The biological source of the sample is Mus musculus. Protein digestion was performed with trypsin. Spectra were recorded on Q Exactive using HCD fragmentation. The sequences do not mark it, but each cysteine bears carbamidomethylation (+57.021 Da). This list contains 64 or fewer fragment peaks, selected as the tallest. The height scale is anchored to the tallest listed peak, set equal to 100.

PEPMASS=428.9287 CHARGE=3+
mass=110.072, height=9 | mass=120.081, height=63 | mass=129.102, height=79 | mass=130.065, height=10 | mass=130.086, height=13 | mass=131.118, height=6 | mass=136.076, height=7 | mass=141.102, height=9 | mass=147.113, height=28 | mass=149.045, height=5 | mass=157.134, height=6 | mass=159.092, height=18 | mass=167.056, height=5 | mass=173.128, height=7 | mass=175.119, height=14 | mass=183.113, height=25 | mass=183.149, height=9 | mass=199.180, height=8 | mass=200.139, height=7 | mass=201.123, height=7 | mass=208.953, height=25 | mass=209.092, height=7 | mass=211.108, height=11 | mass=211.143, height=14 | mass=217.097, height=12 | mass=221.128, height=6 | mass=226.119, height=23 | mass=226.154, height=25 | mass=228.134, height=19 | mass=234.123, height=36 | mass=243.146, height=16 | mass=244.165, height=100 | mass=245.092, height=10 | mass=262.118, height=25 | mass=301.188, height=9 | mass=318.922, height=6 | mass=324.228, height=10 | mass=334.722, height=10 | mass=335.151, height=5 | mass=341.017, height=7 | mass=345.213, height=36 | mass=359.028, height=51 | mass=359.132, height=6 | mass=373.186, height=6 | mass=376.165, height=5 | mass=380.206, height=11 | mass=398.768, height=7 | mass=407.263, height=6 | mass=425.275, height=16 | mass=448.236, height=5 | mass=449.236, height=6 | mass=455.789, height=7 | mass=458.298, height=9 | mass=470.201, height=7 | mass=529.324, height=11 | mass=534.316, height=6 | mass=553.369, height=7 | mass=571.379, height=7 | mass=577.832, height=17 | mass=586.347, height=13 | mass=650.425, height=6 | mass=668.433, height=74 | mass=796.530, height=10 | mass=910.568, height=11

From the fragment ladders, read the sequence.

The 3+ precursor at m/z 428.9287 corresponds to a neutral mass of 1283.764 Da.

For the y series, read from the C-terminus and start from water plus a proton (19.018):
y1 147.113: +128.095 = K
y2 244.165: +97.052 = P
y3 345.213: +101.048 = T
y4 458.298: +113.085 = L/I
y5 571.379: +113.081 = L/I
y6 668.433: +97.054 = P
y7 796.530: +128.097 = K
y8 910.568: +114.038 = N
From the last y ion up to MH+: 374.20 = unidentified residues

Putting the steps together: [374.20]NKPLLTPK. This is not a full sequence. Any L could be I.

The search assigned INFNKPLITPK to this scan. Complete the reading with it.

- INF: calculated 374.195, observed 374.20
The peptide's calculated mass is 1283.760 Da.

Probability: 0.99
Explained peaks: 147.11 = y1, 244.17 = y2, 345.21 = y3, 458.30 = y4, 571.38 = y5, 668.43 = y6, 334.72 = y6 2+, 796.53 = y7, 398.77 = y7 2+, 910.57 = y8, 455.79 = y8 2+, 529.32 = y9 2+, 586.35 = y10 2+, 228.13 = b2, 129.10 = y1-H2O, 130.09 = y1-NH3, 226.15 = y2-H2O, 553.37 = y5-H2O, 650.43 = y6-H2O, 577.83 = y10-NH3 2+, 211.11 = b2-NH3, 200.14 = a2, 183.15 = int. PL-CO, 211.14 = int. PL, 234.12 = int. NF-CO, 243.15 = int. NK, 262.12 = int. NF, 324.23 = int. PLI, 376.17 = int. NFN, 425.28 = int. PLIT, 120.08 = immonium F